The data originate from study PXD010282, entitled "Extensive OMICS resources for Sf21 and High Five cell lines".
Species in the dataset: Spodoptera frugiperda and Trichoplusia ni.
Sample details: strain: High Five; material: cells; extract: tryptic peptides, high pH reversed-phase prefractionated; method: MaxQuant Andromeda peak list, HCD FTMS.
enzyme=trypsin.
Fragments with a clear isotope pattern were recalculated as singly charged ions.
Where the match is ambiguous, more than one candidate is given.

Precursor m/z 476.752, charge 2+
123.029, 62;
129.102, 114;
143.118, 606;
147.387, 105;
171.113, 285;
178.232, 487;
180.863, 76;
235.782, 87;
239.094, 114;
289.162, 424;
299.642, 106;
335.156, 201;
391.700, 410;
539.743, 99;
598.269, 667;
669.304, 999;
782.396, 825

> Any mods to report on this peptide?
No, there is none to report.

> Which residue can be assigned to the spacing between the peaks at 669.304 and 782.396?
Gap: 113.092 | Match: leucine or isoleucine (L/I) | Residue mass: 113.084

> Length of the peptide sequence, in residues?
Length: 9 residues.

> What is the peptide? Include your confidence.
GILAGHDNR, probability 99%

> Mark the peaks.
669.30 = y6 | 782.40 = y7 | 598.27 = y5 | 143.12 = a2 | 289.16 = y2 | 391.70 = y7^2+ | 171.11 = b2 | 335.16 = y6^2+ | 299.64 = y5^2+

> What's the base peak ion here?
The peak at m/z 669.304 belongs to y6, i.e. the last 6 residues (AGHDNR), charge 1+.